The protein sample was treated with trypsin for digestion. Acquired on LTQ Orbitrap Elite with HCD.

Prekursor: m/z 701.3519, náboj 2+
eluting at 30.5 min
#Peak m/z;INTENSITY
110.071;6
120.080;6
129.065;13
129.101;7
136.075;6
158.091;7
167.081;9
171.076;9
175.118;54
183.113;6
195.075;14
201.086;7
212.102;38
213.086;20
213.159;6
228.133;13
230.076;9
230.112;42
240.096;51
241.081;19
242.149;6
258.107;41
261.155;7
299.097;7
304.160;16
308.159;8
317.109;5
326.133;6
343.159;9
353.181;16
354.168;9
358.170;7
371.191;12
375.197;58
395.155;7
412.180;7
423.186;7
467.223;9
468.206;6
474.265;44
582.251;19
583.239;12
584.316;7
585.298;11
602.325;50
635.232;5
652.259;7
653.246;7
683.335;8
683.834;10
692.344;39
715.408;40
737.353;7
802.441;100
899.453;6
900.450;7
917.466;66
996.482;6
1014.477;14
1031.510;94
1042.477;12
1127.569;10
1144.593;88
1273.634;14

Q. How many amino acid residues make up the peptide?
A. The peptide is 12 residues long.

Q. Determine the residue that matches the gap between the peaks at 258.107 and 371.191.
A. The separation is 113.084, consistent with leucine or isoleucine (L/I) at residue mass 113.084.

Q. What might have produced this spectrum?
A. QELNDSLQVAER
Assignment confidence: 99%

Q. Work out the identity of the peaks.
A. 175.118 = y1, 304.160 = y2, 375.197 = y3, 474.265 = y4, 602.325 = y5, 715.408 = y6, 802.441 = y7, 917.466 = y8, 1031.510 = y9, 1144.593 = y10, 1273.634 = y11, 258.107 = b2, 371.191 = b3, 158.091 = y1-NH3, 358.170 = y3-NH3, 584.316 = y5-H2O, 585.298 = y5-NH3, 899.453 = y8-H2O, 1014.477 = y9-NH3, 1127.569 = y10-NH3, 240.096 = b2-H2O, 241.081 = b2-NH3, 353.181 = b3-H2O, 354.168 = b3-NH3, 467.223 = b4-H2O, 468.206 = b4-NH3, 582.251 = b5-H2O, 583.239 = b5-NH3, 230.112 = a2, 692.344 = p-H2O^2+, 201.086 = int(AE), 228.133 = int(LN), 230.076 = int(ND), 242.149 = int(LQ), 299.097 = int(NDS-H2O), 317.109 = int(NDS), 343.159 = int(LND)

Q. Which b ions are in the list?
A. b2 and b3.

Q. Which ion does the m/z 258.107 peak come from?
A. That peak, m/z 258.107, is b2: the first 2 residues (QE), charge 1+.

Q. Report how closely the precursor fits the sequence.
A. Computed m/z 701.3521, giving -0.2 ppm error.